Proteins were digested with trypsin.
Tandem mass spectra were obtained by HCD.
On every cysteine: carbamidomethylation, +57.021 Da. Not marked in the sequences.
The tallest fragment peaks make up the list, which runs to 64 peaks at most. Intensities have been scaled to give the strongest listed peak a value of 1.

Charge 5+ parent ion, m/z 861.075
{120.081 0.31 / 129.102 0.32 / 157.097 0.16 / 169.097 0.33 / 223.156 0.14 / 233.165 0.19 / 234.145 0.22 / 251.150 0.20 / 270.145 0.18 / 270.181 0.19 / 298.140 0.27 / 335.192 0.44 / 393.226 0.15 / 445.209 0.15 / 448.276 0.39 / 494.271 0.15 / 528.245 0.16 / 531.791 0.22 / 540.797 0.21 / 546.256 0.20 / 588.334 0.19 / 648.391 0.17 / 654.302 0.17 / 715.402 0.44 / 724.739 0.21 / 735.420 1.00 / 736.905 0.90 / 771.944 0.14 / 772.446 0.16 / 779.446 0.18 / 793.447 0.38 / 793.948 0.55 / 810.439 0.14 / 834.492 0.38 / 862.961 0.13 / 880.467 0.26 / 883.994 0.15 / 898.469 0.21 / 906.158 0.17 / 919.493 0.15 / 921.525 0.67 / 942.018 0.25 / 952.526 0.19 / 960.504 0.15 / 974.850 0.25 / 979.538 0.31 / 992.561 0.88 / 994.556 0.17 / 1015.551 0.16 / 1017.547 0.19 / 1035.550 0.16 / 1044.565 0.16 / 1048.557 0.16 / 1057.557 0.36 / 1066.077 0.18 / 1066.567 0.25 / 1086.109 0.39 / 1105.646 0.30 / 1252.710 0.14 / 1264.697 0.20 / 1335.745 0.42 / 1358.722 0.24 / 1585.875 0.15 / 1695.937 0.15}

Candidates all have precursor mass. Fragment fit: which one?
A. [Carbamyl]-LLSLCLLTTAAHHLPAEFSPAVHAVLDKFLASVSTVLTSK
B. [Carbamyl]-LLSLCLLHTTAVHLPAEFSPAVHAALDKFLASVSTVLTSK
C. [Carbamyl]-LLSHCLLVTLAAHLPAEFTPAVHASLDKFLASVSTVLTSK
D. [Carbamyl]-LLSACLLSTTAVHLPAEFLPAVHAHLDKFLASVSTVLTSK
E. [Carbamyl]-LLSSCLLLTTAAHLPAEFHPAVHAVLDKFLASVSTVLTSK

Candidate C. Matched ions (b and y): 13 for A, 14 for B, 31 for C, 13 for D and 14 for E.

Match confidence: 99%
Ions assigned:
| m/z | ion |
|---|---|
| 120.081 | immonium F |
| 129.102 | a1 |
| 157.097 | b1 |
| 169.097 | int(PA) |
| 223.156 | int(HL-CO) |
| 234.145 | y2 |
| 251.150 | int(HL) |
| 270.145 | int(TPA) |
| 270.181 | b2 |
| 298.140 | int(PAE) |
| 335.192 | y3 |
| 393.226 | int(LAAH) |
| 445.209 | int(PAEF) |
| 448.276 | y4 |
| 494.271 | b4 |
| 531.791 | b9-H2O++ |
| 540.797 | b9++ |
| 546.256 | int(PAEFT) |
| 588.334 | b10-H2O++ |
| 648.391 | y6 |
| 654.302 | b5 |
| 735.420 | y7 |
| 736.905 | b13++ |
| 793.447 | b14++ |
| 793.948 | b14++ isotope |
| 834.492 | y8 |
| 880.467 | b7 |
| 883.994 | y17++ |
| 906.158 | y26+++ |
| 921.525 | y9 |
| 942.018 | b17++ |
| 952.526 | y18++ |
| 979.538 | b8 |
| 992.561 | y10 |
| 1015.551 | b18++ |
| 1066.077 | b19++ |
| 1086.109 | y21++ |
| 1105.646 | y11 |
| 1252.710 | y12 |
| 1264.697 | b11 |
| 1335.745 | b12 |
| 1358.722 | y26++ |
| 1585.875 | b14 |
| 1695.937 | y16 |